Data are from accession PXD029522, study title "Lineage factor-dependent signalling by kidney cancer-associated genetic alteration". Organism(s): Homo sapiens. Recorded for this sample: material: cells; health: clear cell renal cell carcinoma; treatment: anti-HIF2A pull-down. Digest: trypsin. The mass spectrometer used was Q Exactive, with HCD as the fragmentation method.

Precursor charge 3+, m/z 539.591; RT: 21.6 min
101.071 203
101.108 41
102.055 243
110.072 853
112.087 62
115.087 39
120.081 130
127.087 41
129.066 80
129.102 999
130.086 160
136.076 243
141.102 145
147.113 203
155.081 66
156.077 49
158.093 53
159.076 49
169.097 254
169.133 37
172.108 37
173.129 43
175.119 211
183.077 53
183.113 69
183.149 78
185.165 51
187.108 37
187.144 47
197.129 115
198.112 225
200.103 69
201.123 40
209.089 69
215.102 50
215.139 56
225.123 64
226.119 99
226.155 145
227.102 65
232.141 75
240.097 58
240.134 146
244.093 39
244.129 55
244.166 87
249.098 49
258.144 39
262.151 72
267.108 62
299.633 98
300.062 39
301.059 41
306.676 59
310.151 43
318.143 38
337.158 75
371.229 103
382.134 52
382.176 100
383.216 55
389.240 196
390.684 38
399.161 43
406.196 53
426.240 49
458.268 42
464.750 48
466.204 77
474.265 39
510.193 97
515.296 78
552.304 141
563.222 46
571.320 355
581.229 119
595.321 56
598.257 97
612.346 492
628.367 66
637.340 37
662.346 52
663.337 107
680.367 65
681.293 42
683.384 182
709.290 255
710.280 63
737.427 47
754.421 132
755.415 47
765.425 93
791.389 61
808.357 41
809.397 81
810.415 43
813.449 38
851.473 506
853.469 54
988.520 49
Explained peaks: {"147.113": "y1+", "389.240": "y2+", "552.304": "y3+", "680.367": "y4+", "809.397": "y5+", "200.103": "b2+", "337.158": "b3+", "466.204": "b4+", "581.229": "b5+", "709.290": "b6+", "808.357": "b7+", "129.102": "y1-H2O+", "130.086": "y1-NH3+", "371.229": "y2-H2O+", "663.337": "y4-NH3+", "791.389": "y5-H2O+", "183.077": "b2-NH3+", "563.222": "b5-H2O+", "172.108": "a2+", "681.293": "a6+", "382.134": "internal HED", "510.193": "internal QHED", "101.071": "immonium Q", "101.108": "immonium K", "102.055": "immonium E", "110.072": "immonium H", "136.076": "immonium Y"}
Interpretation: AQHEDQVEQYK[Glutaryl]K, strong, 90%
Mods: glutarylation on K11; Calculated monoisotopic mass: 1615.7478 Da; Share of listed intensity explained: 42%; Backbone bonds with an ion: 10 of 11; Source protein: Prelamin-A/C (LMNA, P02545); Precursor neutral mass: 1615.751 Da